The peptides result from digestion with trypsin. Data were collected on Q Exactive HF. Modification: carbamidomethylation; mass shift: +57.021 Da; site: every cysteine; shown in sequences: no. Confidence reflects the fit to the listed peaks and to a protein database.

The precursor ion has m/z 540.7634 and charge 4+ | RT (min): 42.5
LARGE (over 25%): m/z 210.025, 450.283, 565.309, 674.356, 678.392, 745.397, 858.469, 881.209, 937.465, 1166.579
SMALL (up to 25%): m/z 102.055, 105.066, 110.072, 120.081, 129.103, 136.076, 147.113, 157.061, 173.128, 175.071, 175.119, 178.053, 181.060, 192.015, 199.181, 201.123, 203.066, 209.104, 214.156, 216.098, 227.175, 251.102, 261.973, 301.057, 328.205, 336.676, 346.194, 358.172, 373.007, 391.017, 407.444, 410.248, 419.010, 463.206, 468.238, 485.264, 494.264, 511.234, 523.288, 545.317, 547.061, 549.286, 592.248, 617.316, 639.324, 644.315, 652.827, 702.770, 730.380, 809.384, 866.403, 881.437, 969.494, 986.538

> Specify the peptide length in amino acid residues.
The peptide has 19 residues.

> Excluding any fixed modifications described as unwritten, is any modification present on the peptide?
No modification to report.

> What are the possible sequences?
IISDNDQAHTQGSDIDKFR
Confidence: 0.99
Other candidates: none

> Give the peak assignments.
{"110.072": "imm. H", "120.081": "imm. F", "175.119": "y1", "199.181": "a2", "227.175": "b2", "450.283": "y3", "565.309": "y4", "678.392": "y5", "809.384": "y14^2+", "866.403": "y15^2+", "937.465": "y8", "1166.579": "y10"}

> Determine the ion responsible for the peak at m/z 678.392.
The ion y5 gives the peak at m/z 678.392; it corresponds to the last 5 residues (IDKFR), charge 1+.

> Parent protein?
Mitochondrial cardiolipin hydrolase (CHLREDRAFT_190403, A8IW99), residues 135 to 153.

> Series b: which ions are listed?
b2.